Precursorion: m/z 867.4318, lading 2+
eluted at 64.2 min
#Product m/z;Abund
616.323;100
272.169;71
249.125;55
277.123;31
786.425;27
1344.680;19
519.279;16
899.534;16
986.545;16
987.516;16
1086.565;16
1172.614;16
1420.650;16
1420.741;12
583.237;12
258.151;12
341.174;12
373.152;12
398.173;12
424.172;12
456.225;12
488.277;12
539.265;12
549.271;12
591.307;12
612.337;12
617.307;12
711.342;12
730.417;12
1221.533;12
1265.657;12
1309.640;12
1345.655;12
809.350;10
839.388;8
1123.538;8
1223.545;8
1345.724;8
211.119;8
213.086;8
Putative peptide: FELGDGESLGLPSGVEK (99%)
Modified residues: none
Precursor error: -1.7 ppm
Bond coverage: 8 of 16
From protein: peptidylprolyl isomerase (LOC110521734, A0A8C7PU95)
Protein positions: 207-223
Measured neutral mass: 1732.849 Da
Order not fixed by the main ion series: F1-E2, G4-D5, G6-E7, G10-L11, S13-K17
Fragment annotation:
  249.125 a2
  277.123 b2
  519.279 y5
  616.323 y6
  786.425 y8
  899.534 y9
  986.545 y10
  1172.614 y12
  1344.680 y14

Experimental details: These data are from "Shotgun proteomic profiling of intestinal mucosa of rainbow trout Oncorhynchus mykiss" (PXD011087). Species: Oncorhynchus mykiss. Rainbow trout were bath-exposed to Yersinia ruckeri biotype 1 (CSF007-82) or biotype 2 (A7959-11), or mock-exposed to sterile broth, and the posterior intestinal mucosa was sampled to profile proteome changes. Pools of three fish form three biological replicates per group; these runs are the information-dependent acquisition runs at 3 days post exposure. Conditions of this sample: material: posterior intestinal mucosa; treatment: mock exposure (sterile tryptic soya broth); time: 3 days post exposure; extract: FASP tryptic digest. The proteins had been digested by trypsin. MS instrument: TripleTOF 5600.